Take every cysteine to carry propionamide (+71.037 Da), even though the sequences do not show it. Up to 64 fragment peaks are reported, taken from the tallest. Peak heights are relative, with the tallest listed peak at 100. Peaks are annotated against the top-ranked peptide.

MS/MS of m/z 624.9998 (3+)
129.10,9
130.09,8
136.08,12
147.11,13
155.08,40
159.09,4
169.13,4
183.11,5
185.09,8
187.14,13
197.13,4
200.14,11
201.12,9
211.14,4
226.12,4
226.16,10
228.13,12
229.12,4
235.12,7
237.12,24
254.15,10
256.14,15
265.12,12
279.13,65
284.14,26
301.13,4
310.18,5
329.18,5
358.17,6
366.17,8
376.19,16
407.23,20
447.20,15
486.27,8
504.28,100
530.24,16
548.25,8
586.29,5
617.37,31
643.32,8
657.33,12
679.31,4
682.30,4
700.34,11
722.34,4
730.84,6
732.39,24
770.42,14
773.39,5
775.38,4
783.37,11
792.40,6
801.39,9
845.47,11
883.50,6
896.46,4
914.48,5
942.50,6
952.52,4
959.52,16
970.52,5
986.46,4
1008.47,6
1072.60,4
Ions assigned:
147.11 → y1 +K
310.18 → y2 +Y
407.23 → y3 +P
504.28 → y4 +P
617.37 → y5 +L
732.39 → y6 +D
845.47 → y7 +L
959.52 → y8 +N
1072.60 → y9 +I
155.08 → b2 +GP
254.15 → b3 +V
700.34 → b6 +PWY
801.39 → b7 +T
914.48 → b8 +I
129.10 → y1-H2O
130.09 → y1-NH3
486.27 → y4-H2O
942.50 → y8-NH3
783.37 → b7-H2O
896.46 → b8-H2O
226.16 → a3
773.39 → a7
169.13 → int. PV-CO
197.13 → int. PV
200.14 → int. IN-CO
201.12 → int. LD-CO
211.14 → int. LP
228.13 → int. IN
229.12 → int. LD
237.12 → int. YT-CO
256.14 → int. PW-CO
265.12 → int. YT
284.14 → int. PW
329.18 → int. TIN
358.17 → int. PPY
447.20 → int. PWY
548.25 → int. PWYT
643.32 → int. PVPWY
775.38 → int. PWYTIN
136.08 → immonium Y
159.09 → immonium W
Putative IDs: {"GPVPWYTINLDLPPYK": 0.99}
Matched intensity: 71%; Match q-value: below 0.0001; Protein's organism: Bos taurus; Precursor neutral mass: 1871.978 Da

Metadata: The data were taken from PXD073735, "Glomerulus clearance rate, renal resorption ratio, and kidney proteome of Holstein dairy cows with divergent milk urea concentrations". Material from Bos taurus was analysed. Sample conditions: strain: German Holstein; material: kidney cortex and medulla; medium: total mixed ration, 15% crude protein. Enzyme used for proteolysis: trypsin. Data acquired on Q Exactive HF.